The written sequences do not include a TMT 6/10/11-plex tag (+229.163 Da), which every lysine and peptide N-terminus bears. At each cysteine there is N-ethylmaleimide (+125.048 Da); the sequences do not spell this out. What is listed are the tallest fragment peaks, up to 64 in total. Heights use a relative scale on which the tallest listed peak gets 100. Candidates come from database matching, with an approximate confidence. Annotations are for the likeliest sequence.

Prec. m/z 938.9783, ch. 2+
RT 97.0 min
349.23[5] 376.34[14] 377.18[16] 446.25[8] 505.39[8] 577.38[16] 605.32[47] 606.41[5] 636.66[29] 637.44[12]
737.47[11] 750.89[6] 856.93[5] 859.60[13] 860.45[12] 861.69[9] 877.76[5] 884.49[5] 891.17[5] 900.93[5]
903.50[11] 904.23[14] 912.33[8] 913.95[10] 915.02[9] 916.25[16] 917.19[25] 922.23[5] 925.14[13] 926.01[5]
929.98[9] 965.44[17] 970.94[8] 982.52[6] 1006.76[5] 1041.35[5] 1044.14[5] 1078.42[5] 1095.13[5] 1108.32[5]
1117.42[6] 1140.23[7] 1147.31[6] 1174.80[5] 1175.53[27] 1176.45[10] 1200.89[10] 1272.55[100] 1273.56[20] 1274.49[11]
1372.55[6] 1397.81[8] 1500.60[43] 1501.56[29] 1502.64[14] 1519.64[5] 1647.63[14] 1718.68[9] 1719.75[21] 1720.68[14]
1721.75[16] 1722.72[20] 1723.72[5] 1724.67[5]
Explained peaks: y1 +K (376.34); y2 +E (505.39); y4 +TM (737.47); y5 +C (965.44); y6 +L (1078.42); y7 +P (1175.53); y8 +P (1272.55); y9 +C (1500.60); y9^2 (750.89); b1 +F (377.18); b2 +C (605.32); b5 +PPL (912.33); b8 +CTM (1372.55); a1 (349.23); a2 (577.38); a5 (884.49); parent-H2O^2 (929.98); b2 13C (606.41); y7 13C (1176.45); y8 13C (1273.56)
Sequence: FCPPLCTMEK
How sure: near certain
Elemental formula: C79[13C]8H135N15[15N]2O22S3; Matched intensity: 46%; Bond coverage: 8 of 9; Protein match: Isobutyryl-CoA dehydrogenase, mitochondrial (Acad8, Q9D7B6); Residues whose order the peaks leave open: T7-M8

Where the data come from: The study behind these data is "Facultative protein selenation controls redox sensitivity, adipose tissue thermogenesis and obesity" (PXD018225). The sample was obtained from Mus musculus. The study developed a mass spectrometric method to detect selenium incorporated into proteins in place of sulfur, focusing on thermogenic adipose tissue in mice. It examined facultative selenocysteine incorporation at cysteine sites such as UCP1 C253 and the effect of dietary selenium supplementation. Proteolysis was carried out with trypsin. The measurements used LTQ Orbitrap Velos as the mass spectrometer and CID for fragmentation. Fragment m/z values are accurate only to about 0.5.